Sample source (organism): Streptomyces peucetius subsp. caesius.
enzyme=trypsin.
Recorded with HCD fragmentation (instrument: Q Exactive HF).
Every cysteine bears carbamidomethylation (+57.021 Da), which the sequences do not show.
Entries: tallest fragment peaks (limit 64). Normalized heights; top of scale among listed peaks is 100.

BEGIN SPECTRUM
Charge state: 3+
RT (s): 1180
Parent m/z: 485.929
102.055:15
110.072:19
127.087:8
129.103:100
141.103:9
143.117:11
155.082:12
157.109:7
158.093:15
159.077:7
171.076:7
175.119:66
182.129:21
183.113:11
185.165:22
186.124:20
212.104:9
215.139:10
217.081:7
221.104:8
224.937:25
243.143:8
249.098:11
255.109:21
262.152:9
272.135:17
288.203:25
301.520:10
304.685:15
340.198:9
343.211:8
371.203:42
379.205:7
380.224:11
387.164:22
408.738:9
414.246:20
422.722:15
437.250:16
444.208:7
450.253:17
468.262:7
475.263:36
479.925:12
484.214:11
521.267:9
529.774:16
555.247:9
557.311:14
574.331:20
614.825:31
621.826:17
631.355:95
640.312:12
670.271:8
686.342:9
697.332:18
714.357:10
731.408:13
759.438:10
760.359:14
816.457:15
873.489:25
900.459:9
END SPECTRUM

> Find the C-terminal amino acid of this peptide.
That is arginine (R).

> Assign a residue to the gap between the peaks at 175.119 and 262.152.
The gap equals 87.033 and corresponds to serine (S), which has a residue mass of 87.032.

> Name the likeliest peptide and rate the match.
DRVDPGGKGVNVSR
ID confidence: very likely, 95%

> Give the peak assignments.
127.087 int. PG-CO | 155.082 int. PG | 157.109 y(1)-H2O | 158.093 y(1)-NH3 | 175.119 y(1) | 186.124 int. GK | 212.104 int. PGG | 243.143 int. GGK | 255.109 b(2)-NH3 | 262.152 y(2) | 272.135 b(2) | 340.198 int. PGGK | 343.211 a(3) | 371.203 b(3) | 380.224 y(7)++ | 408.738 y(8)++ | 437.250 y(9)++ | 475.263 y(4) | 479.925 precursor-H2O+++ | 557.311 y(5)-NH3 | 574.331 y(5) | 631.355 y(6) | 640.312 b(6) | 697.332 b(7) | 759.438 y(7) | 816.457 y(8) | 873.489 y(9)